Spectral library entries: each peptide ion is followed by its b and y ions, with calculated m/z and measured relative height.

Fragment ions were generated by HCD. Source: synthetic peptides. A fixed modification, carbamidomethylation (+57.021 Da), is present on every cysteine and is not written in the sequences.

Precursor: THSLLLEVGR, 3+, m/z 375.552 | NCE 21
166.108	50	y_3++
175.119	50	y_1+
230.629	20	y_4++
232.140	340	y_2+
239.114	60	b_2+
276.661	20	b_5++
287.171	110	y_5++
326.146	50	b_3+
331.209	689	y_3+
333.203	30	b_6++
397.724	20	b_7++
439.230	320	b_4+
460.251	999	y_4+
552.314	929	b_5+
573.336	260	y_5+
665.398	210	b_6+
794.441	110	b_7+

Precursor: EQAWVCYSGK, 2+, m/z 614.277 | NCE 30
147.113	70	y_1+
204.134	110	y_2+
258.108	589	b_2+
291.166	260	y_3+
329.146	260	b_3+
450.208	50	y_7++
454.230	260	y_4+
485.726	20	y_8++
515.225	110	b_4+
614.260	859	y_5+
713.329	999	y_6+
899.408	879	y_7+
970.445	460	y_8+
1098.504	10	y_9+

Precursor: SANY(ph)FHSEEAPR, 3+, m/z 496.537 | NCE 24
159.076	150	b_2+
272.172	20	y_2+
343.209	20	y_3+
400.642	10	b_6++
413.196	20	y_7++
472.251	20	y_4+
486.730	70	y_8++
516.149	20	b_4+
601.294	20	y_5+
608.245	160	y_9++
657.245	30	b_11++
665.267	999	y_10++
688.326	60	y_6+
700.785	110	y_11++
825.385	20	y_7+
972.453	20	y_8+

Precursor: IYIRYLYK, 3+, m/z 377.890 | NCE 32
147.113	659	y_1+
277.155	200	b_2+
310.176	310	y_2+
428.258	140	y_6++
509.790	220	y_7++
546.340	190	b_4+
709.403	999	b_5+
742.425	340	y_5+
855.509	230	y_6+